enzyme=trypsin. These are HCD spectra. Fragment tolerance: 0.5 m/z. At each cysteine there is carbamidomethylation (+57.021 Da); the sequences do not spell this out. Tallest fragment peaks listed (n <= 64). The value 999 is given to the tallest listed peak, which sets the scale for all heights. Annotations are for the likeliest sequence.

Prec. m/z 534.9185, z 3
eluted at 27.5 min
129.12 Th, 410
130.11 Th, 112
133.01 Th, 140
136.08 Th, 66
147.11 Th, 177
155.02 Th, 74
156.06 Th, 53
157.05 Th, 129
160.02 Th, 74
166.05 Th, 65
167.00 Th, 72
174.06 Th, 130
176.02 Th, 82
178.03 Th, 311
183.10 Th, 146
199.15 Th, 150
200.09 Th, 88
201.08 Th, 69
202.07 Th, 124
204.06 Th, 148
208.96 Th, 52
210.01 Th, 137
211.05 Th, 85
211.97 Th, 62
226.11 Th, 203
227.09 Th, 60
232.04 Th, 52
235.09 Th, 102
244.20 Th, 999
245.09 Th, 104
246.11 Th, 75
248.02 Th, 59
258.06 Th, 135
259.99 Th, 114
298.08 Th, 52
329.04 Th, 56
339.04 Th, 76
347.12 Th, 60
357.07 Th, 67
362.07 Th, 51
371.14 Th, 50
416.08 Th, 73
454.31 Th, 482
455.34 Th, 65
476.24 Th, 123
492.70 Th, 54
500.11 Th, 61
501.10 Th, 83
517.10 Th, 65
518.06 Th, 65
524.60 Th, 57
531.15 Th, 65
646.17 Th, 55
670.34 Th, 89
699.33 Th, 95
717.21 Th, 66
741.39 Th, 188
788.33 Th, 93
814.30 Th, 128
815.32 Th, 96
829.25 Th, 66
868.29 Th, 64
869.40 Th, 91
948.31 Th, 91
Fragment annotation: y1 (147.11), y2 (244.20), y4 (454.31), y6 (670.34), y7 (741.39), y7++ (371.14), y8 (869.40), y9++ (492.70), b2 (202.07), b3 (362.07), y1-H2O (129.12), y2-H2O (226.11), b4-NH3 (416.08), b7-NH3 (717.21), a2 (174.06), a5 (476.24), y4 iso1 (455.34)
Shortlist: {"NSCAADDKATDPLPK": "99%"}
Modifications: only the fixed ones; Molecular formula: C65H107N19O26S; Precursor error: -1.2 ppm; Explained intensity: 44%; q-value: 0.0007; Neutral mass: 1601.734 Da; Residues whose order the peaks leave open: N1-S2, A4-D6, T10-D11, P12-L13